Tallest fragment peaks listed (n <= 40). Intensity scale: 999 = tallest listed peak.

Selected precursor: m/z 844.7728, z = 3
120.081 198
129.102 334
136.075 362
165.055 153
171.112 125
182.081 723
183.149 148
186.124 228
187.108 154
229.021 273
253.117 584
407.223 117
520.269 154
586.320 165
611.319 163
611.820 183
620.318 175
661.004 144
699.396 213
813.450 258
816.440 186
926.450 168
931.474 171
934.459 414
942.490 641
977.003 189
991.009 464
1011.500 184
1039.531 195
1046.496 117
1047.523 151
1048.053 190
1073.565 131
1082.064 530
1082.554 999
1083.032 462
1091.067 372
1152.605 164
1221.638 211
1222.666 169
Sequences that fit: {"K[+57.0215]AVTELNEPLSNEDRNLLSVAY": "outside chance", "KAVTE[+57.0215]LNEPLSNEDRNLLSVAY": "outside chance", "[+57.0215]-KAVTELNEPLSNEDRNLLSVAY": "outside chance"}
Positional isomers that this scan does not fully resolve.
Peak assignments (best match):
182.081 y1 +Y
253.117 y2 +A
586.320 b5
699.396 b6 +L
813.450 b7 +N
407.223 b7²⁺
942.490 b8 +E
1039.531 b9 +P
520.269 b9²⁺
1152.605 b10 +L
934.459 b16²⁺
991.009 b17²⁺ +L
1091.067 b19²⁺ +LS
120.081 b2-H2O²⁺
1221.638 b11-H2O
611.319 b11-H2O²⁺
611.820 b11-NH3²⁺
1082.064 b19-H2O²⁺
1082.554 b19-NH3²⁺
171.112 int AV
187.108 int SV
136.075 immonium Y

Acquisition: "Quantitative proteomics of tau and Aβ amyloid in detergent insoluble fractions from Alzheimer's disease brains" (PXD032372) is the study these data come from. Sample organism: Homo sapiens. Proteolysis: Lys-N. Spectra from Orbitrap Eclipse, fragmentation method HCD.